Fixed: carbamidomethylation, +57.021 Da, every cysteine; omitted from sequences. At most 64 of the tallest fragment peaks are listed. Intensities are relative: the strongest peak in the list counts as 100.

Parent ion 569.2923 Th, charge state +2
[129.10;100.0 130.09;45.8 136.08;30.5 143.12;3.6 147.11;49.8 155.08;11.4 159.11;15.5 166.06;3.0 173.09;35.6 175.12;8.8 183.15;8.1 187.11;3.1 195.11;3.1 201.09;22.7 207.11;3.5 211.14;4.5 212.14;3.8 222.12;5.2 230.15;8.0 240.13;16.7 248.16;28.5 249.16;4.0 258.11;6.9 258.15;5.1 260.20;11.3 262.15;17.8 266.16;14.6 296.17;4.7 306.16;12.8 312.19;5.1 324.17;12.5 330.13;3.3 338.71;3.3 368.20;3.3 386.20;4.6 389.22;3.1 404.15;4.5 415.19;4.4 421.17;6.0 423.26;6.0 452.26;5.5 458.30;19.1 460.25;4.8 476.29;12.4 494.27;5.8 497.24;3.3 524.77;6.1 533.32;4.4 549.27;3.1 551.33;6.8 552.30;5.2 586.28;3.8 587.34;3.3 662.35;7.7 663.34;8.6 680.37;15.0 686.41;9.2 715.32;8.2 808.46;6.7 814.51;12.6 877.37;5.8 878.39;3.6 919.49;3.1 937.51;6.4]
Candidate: AEEKQEYLK (almost certain)
PTMs: none
Theoretical neutral mass: 1136.5714 Da
Precursor mass error: -1.1 ppm
Bond coverage: 7 of 8
Protein match: Tail specific protease domain-containing protein (TDE_0715, Q73PT1)
Protein positions: 223-231
Species: Treponema denticola
Order not fixed by the main ion series: A1-E2
Peak labels: 129.10 is y(1)-H2O; 130.09 is y(1)-NH3; 136.08 is Imm-Y; 147.11 is y(1); 173.09 is a(2); 201.09 is b(2); 260.20 is y(2); 330.13 is b(3); 368.20 is internal EKQ-H2O; 386.20 is internal EKQ; 421.17 is internal QEY; 423.26 is y(3); 460.25 is y(7)-H2O^2; 524.77 is y(8)-H2O^2; 549.27 is internal KQEY; 552.30 is y(4); 586.28 is b(5); 662.35 is y(5)-H2O; 663.34 is y(5)-NH3; 680.37 is y(5); 715.32 is b(6); 808.46 is y(6); 878.39 is b(7); 919.49 is y(7)-H2O; 937.51 is y(7)
Probable co-eluting peptide: SVHKVEPITK, charge 2, m/z 569.34; its peaks: 187.11 is b(2); 248.16 is y(2); 324.17 is b(3); 452.26 is b(4); 458.30 is y(4); 551.33 is b(5); 686.41 is y(6); 814.51 is y(7)

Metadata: Derived from Treponema denticola ATCC 35405. Conditions of this sample: strain: ATCC 35405. The digestion used trypsin. The instrument was Q Exactive.